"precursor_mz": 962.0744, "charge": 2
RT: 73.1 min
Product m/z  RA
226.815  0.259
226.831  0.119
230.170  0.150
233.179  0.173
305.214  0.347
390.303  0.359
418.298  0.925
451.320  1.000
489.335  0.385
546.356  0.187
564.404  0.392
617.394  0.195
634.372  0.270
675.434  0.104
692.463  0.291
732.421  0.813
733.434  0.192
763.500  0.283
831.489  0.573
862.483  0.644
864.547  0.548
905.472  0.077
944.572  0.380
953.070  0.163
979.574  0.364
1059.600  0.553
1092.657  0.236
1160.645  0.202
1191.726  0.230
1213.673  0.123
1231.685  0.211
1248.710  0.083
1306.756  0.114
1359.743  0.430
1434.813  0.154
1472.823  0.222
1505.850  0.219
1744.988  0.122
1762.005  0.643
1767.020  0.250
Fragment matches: 451.32 = y1, 418.30 = b1, 732.42 = b5, 831.49 = b6, 1059.60 = b8, 864.55 = y5, 1359.74 = b11, 564.40 = y2, 489.34 = b2, 944.57 = b7, 979.57 = y6, 390.30 = a1, 305.21 = tag ion, 692.46 = y3, 763.50 = y4, 1092.66 = y7, 1191.73 = y8, 1472.82 = b12, 1505.85 = y12, 1231.69 = b10, 1160.65 = b9, 617.39 = b4, 546.36 = b3, 953.07 = prec-H2O²⁺, 1434.81 = y11, 1213.67 = b10-H2O, 1306.76 = y9, 675.43 = y3-NH3
Leading candidate: (tmtpro)-LAGADVIDTAQIK(tmtpro) [firm, 99%]
Mods: a TMTpro tag on the N-terminus and a TMTpro tag on K13; Monoisotopic mass: 1922.1334 Da; Error: +0.5 ppm; Intensity explained: 77%; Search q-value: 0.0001; Protein: Transcription elongation factor GreA (greA, Q6ML22); Taxon: Bdellovibrio bacteriovorus; Observed mass: 1922.134 Da

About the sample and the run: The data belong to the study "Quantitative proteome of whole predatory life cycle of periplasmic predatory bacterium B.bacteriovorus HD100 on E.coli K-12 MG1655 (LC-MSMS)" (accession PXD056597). Taxon: Bdellovibrio bacteriovorus HD100. Recorded for this sample: strain: HD100 and K-12 MG1655; material: cell pellet; genotype: wild type; medium: Ca/HEPES buffer. Protein cleavage by trypsin. The mass spectrometer was Orbitrap Fusion Lumos.